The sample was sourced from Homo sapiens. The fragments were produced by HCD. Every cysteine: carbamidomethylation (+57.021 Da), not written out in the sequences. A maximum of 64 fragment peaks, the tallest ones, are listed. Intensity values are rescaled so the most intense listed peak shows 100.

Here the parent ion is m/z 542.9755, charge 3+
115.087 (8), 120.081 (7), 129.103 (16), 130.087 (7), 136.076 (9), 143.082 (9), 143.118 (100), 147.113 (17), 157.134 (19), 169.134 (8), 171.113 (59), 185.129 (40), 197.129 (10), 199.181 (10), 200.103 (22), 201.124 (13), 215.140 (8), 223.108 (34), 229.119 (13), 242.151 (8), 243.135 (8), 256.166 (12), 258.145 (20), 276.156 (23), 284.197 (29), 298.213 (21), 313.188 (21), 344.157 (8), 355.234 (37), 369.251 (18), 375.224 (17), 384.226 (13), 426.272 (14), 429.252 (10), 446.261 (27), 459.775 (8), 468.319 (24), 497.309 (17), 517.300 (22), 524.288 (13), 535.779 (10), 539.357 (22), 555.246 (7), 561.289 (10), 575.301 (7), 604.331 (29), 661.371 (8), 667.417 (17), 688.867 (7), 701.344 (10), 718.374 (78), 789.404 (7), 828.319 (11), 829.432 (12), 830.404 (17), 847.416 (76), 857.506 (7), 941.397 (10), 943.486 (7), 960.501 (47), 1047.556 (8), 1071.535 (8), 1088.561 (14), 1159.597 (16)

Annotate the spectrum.
y1 147.11, y2 276.16, y3 375.22, y4 446.26, y5 517.30, y6 604.33, y7 718.37, y8 847.42, y9 960.50, y10 1088.56, y11 1159.60, b2 171.11, b3 284.20, b4 355.23, b5 468.32, b6 539.36, b7 667.42, y1-H2O 129.10, y1-NH3 130.09, y2-H2O 258.15, y7-NH3 701.34, y10-NH3 1071.54, y10-H2O(2+) 535.78, a2 143.12, internal AA-CO 115.09, internal AA 143.08, internal LA-CO 157.13, internal LA 185.13, internal AQ 200.10, internal VE-CO 201.12, internal IE-CO 215.14, internal VE 229.12, internal QI 242.15, internal IE 243.14, internal ALA 256.17, internal LAL 298.21, internal LAQ 313.19, internal NSAA 344.16, internal LALA 369.25, internal ALAQ 384.23, internal LAQI 426.27

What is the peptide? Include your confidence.
* AVLALAQIENSAAVEK (firm, 99%)

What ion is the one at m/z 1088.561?
Ion y10 is the peak at m/z 1088.561: the last 10 residues (QIENSAAVEK), charge 1+.

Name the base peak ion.
At m/z 143.118: a2, corresponding to the first 2 residues (AV), charge 1+, minus CO.